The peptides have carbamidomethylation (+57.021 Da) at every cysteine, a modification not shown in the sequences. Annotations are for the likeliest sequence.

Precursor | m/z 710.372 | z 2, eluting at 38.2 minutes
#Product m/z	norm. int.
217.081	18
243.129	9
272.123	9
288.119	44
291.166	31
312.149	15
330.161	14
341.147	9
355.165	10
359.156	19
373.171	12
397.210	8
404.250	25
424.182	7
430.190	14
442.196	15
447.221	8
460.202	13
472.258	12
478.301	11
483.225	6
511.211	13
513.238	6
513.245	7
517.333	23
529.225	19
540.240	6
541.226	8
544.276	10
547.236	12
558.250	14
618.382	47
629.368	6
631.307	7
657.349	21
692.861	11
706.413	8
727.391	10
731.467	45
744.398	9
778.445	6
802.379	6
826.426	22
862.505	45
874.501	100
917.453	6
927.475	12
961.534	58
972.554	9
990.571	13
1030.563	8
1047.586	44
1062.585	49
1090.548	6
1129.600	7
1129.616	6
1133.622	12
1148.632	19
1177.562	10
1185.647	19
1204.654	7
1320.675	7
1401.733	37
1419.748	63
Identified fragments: 291.166 is y3, 404.250 is y4, 517.333 is y5, 618.382 is y6, 731.467 is y7, 862.505 is y8, 990.571 is y9, 1047.586 is y10, 1148.632 is y11, 1320.675 is y13, 272.123 is b3, 373.171 is b4, 430.190 is b5, 558.250 is b6, 802.379 is b8, 1129.600 is b11, 972.554 is y9-H2O, 1030.563 is y10-NH3, 355.165 is b4-H2O, 540.240 is b6-H2O, 541.226 is b6-NH3, 1419.748 is prec
Assignment: VGDTGQMLTLIGSK
Confidence in the match: very likely
Modifications: none
Explained intensity: 40%
Bonds covered: 10 of 13
Protein match: Methyl-accepting chemotaxis protein (CCNA_03247, A0A0H3CEE6)
Species: Caulobacter vibrioides
Order not shown by the fragments: G2-D3, G12-K14
Likely co-fragmented peptide: LESYTPAWPMPK, charge 2, m/z 710.35; its peaks: 472.258 is y4, 826.426 is y7, 927.475 is y8, 1177.562 is y10

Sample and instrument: The sample derives from Caulobacter vibrioides NA1000. Conditions of this sample: strain: NA1000; material: whole cells. Proteolysis: trypsin. Spectra were acquired on timsTOF Pro.